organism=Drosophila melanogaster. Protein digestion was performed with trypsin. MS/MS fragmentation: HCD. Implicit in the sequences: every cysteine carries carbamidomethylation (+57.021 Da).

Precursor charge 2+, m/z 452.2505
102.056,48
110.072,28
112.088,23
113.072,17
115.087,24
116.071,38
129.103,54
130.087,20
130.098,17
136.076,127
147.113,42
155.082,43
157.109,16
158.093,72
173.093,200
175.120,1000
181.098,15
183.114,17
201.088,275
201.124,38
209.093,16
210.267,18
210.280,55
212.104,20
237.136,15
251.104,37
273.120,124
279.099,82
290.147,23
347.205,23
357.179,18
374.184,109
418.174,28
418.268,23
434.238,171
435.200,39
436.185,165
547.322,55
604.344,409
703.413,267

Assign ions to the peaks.
175.120 -> y1; 347.205 -> y3; 434.238 -> y4; 547.322 -> y5; 604.344 -> y6; 703.413 -> y7; 201.088 -> b2; 357.179 -> b4; 157.109 -> y1-H2O; 158.093 -> y1-NH3; 173.093 -> a2; 183.114 -> int IS-H2O; 201.124 -> int IS; 102.056 -> imm. E; 112.088 -> imm. R-NH3

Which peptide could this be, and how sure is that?
AEVGISTAR [very strong]

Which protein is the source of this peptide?
Delta-1-pyrroline-5-carboxylate synthase (P5CS, Q9VNW6), residues 723 to 731.